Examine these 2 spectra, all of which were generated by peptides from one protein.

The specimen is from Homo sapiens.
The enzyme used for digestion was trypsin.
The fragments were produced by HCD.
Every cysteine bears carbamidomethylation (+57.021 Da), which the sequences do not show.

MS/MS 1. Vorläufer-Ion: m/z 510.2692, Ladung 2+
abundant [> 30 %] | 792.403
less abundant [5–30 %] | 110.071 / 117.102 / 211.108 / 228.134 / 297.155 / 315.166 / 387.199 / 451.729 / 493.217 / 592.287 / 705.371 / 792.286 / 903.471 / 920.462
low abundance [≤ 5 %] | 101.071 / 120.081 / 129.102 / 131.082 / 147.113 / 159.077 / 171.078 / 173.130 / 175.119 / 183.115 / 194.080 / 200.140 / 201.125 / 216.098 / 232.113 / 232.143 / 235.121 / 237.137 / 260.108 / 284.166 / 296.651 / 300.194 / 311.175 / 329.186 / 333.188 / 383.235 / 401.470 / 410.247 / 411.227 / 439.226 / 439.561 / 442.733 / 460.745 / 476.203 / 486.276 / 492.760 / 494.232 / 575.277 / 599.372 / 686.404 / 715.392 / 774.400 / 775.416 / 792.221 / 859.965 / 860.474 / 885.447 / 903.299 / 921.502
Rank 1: VQSIVCTGR
Chance of being right: 99%
Lower-ranked matches: none found
Peak identities: 101.07 (immonium Q), 131.08 (internal TG-CO), 159.08 (internal TG), 173.13 (internal SI-CO), 175.12 (y1+), 183.12 (internal SI-H2O), 200.14 (a2+), 201.13 (internal SI), 211.11 (b2-NH3+), 216.10 (internal QS), 228.13 (b2+), 232.11 (internal VC-CO), 232.14 (y2+), 260.11 (internal VC), 296.65 (y5++), 297.16 (b3-H2O+), 300.19 (internal SIV), 315.17 (b3+), 333.19 (y3+), 411.23 (b4-NH3+), 451.73 (y8-H2O++), 493.22 (y4+), 592.29 (y5+), 705.37 (y6+), 792.40 (y7+), 920.46 (y8+)

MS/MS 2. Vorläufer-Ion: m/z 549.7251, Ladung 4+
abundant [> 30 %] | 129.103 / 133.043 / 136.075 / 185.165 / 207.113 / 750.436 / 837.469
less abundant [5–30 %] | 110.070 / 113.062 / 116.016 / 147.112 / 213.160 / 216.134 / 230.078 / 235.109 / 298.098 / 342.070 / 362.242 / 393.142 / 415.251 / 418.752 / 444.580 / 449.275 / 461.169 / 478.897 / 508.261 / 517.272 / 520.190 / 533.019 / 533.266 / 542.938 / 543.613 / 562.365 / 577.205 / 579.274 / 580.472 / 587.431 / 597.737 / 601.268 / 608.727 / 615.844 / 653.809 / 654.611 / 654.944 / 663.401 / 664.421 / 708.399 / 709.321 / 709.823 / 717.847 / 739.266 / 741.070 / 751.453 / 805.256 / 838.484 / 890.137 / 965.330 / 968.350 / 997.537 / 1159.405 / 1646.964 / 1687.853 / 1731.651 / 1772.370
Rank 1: AYCHYDGGDCCSSTLSSKK
Chance of being right: 99%
Lower-ranked matches: none found
Peak identities: 110.07 (immonium H), 129.10 (y1-H2O+), 133.04 (immonium C(cam)), 136.08 (immonium Y), 147.11 (y1+), 207.11 (a2+), 216.13 (y4-H2O++), 230.08 (internal DGG), 235.11 (b2+), 362.24 (y3+), 393.14 (internal YDGG), 449.28 (y4+), 520.19 (b9++), 562.37 (y5+), 579.27 (y10++), 663.40 (y6+), 750.44 (y7+), 837.47 (y8+)

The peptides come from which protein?
Pappalysin-2 (PAPPA2, Q9BXP8).